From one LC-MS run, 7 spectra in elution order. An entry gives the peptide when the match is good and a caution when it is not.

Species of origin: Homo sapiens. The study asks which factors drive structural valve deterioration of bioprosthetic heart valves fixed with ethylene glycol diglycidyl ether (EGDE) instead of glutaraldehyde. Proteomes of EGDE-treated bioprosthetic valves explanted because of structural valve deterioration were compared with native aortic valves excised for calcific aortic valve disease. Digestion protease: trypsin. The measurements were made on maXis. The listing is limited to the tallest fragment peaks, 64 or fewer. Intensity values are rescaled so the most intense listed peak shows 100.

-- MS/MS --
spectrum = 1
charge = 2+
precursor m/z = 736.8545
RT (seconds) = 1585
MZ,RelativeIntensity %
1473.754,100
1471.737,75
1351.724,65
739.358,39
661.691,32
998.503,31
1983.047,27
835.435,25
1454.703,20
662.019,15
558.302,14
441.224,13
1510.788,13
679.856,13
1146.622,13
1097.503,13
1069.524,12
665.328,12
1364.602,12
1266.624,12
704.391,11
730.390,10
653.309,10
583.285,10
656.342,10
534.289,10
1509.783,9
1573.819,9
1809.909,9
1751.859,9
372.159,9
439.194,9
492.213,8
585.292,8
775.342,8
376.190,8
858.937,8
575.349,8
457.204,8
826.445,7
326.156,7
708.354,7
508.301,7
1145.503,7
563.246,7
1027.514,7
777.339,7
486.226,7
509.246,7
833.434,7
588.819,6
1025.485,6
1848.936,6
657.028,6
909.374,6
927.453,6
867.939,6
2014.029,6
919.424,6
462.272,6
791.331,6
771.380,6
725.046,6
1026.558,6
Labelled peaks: 462.272 [y4]; 575.349 [y5]; 704.391 [y6]; 835.435 [y7]; 998.503 [y8]; 1069.524 [y9]; 1266.624 [y11-H2O]; 457.204 [b5-H2O]
Rank 1: STNTAYMELSSLR
Conf.: fairly confident, 90%
Other contenders: none close
Elemental formula: C61H101N17O23S
Cleavages seen: 6 of 12
Measured neutral mass: 1471.694 Da

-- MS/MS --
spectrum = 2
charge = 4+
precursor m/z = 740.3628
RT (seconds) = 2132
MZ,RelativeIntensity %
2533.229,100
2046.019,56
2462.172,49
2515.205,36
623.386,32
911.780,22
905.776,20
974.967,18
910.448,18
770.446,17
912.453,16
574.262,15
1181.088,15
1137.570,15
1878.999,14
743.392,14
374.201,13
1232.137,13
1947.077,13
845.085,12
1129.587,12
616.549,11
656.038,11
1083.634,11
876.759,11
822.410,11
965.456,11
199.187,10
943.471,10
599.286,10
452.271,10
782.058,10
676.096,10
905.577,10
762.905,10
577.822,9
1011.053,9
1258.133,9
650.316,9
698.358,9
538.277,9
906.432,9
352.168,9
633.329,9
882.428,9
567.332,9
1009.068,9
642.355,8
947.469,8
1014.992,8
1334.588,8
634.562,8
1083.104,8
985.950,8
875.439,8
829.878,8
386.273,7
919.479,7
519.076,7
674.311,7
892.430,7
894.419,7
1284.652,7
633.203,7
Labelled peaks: no ion series assigned
Rank 1: no confident match
Measured neutral mass: 2957.422 Da

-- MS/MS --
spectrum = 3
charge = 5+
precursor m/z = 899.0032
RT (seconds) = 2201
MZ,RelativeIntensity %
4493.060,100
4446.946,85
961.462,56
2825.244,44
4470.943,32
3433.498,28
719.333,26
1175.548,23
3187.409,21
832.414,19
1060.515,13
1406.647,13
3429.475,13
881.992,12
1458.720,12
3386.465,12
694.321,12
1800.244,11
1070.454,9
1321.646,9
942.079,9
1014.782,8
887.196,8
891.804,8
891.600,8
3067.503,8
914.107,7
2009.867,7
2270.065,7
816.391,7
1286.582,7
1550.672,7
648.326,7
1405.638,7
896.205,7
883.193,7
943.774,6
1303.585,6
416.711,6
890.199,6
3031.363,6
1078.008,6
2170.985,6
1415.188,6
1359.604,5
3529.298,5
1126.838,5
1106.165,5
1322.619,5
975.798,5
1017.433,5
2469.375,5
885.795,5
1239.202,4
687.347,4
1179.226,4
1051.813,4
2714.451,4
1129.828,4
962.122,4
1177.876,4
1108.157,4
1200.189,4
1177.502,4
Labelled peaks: 719.333 [y6]; 1070.454 [y18++]
Rank 1: KPGYIHSGATTSTMRGDM[+15.9949]VTEDADPYVQPEDENYENDSVR
Conf.: doubtful, 10%
Other contenders: KAFVHWYTSEGMDIN[+0.9840]EFGEAENNIHDLVSEYQQFQDAK (doubtful, 5%); KAFVHWYTSEGMDINEFGEAENN[+0.9840]IHDLVSEYQQFQDAK (doubtful, 5%); KAFVHWYTSEGMDINEFGEAEN[+0.9840]NIHDLVSEYQQFQDAK (doubtful, 5%)
Measured neutral mass: 4489.980 Da

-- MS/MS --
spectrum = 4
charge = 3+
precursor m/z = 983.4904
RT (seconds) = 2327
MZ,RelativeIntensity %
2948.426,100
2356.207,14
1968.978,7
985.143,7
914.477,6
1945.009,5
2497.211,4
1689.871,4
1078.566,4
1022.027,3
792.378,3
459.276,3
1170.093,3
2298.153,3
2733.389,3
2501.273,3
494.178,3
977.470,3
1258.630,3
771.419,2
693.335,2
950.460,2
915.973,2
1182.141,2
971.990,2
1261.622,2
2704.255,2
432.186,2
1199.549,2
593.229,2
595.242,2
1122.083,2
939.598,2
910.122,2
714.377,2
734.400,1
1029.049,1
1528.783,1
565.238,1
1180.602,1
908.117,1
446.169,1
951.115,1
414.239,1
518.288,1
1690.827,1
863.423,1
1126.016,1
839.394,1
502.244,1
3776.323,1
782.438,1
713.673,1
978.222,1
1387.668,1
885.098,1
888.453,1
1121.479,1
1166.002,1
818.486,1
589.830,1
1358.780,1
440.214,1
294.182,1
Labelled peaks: 792.378 [y7]; 914.477 [y16++]; 971.990 [y17++]; 2356.207 [y22]; 1258.630 [y23++]; 950.460 [y26+++]; 593.229 [b5]; 1121.479 [b11]; 839.394 [b15++]; 1170.093 [y22-NH3++]; 1199.549 [b22-H2O++]; 565.238 [a5]; 977.470 [parent-H2O+++]; 2948.426 [parent]
Rank 1: VDAFC[+57.0215]GGSIVN[+0.9840]EKWIVTAAHC[+57.0215]VETGVK
Conf.: tentative, 50%
Other contenders: none close
Measured neutral mass: 2947.449 Da

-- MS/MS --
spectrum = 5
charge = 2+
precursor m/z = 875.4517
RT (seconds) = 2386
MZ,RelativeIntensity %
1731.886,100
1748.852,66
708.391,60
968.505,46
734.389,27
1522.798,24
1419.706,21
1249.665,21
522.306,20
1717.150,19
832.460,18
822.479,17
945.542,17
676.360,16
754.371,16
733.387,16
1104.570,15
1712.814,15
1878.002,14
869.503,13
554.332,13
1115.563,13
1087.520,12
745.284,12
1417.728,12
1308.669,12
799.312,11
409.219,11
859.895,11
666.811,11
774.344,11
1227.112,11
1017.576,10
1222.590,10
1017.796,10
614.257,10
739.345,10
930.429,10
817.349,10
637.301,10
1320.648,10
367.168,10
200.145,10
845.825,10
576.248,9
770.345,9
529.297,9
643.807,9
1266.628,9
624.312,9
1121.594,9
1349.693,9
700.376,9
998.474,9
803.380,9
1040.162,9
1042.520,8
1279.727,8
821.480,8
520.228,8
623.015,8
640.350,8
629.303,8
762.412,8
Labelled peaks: 409.219 [y3]; 522.306 [y4]; 708.391 [y6]; 821.480 [y7]; 1249.665 [y11]; 733.387 [y13++]; 1522.798 [y14]; 1042.520 [b10]
Rank 1: [+57.0215]-GLGTDEDAIISVLAYR
Conf.: doubtful, 35%
Other contenders: none close
Measured neutral mass: 1748.889 Da

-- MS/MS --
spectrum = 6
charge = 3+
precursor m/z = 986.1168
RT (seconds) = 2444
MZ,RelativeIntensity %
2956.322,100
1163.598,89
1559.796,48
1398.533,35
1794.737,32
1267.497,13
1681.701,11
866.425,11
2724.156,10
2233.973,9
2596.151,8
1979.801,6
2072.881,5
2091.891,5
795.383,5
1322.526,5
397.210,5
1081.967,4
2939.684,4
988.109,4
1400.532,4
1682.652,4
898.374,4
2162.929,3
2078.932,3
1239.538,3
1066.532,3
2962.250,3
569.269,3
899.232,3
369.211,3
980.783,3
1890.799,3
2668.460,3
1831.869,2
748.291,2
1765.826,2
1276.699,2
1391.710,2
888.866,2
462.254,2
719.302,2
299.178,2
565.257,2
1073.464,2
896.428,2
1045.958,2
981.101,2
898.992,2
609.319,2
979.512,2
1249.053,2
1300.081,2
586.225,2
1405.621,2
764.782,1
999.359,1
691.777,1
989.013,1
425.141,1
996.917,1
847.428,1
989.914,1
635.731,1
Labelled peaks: 462.254 [y4]; 609.319 [y5]; 795.383 [y7]; 866.425 [y8]; 979.512 [y9]; 1066.532 [y10]; 1163.598 [y11]; 1276.699 [y12]; 1391.710 [y13]; 1559.796 [y15]; 1890.799 [b17]; 1045.958 [b19++]; 1405.621 [b26++]; 888.866 [b16-NH3++]; 2072.881 [b19-H2O]; 1239.538 [b23-NH3++]; 2956.322 [parent]; 369.211 [internal-PSLA]; 397.210 [internal-PADL]
Rank 1: SHC[+57.0215]IAE[-18.0106]VENDEMPADLPSLAADFVESK
Conf.: doubtful, 10%
Other contenders: S[-18.0106]HC[+57.0215]IAEVENDEMPADLPSLAADFVESK (doubtful, 5%); SHC[+57.0215]IAEVE[-18.0106]NDEMPADLPSLAADFVESK (doubtful, 5%); SHC[+57.0215]IAEVENDE[-18.0106]MPADLPSLAADFVESK (doubtful, 5%)
Positional isomers that this scan does not fully resolve.
Measured neutral mass: 2955.329 Da

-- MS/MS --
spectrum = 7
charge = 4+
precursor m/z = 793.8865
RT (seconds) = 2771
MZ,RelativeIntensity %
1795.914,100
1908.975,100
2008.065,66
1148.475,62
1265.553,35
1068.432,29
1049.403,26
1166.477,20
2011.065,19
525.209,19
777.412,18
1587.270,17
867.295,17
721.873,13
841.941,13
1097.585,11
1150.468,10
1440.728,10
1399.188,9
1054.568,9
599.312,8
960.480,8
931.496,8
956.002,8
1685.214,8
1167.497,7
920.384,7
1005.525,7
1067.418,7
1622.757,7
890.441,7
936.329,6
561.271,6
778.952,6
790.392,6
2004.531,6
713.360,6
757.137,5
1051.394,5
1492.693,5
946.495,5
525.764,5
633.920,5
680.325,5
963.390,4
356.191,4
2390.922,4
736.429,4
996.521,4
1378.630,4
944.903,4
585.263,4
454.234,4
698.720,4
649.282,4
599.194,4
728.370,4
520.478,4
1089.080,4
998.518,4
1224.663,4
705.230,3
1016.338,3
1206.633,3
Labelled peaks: no ion series assigned
Rank 1: unassigned
Measured neutral mass: 3171.517 Da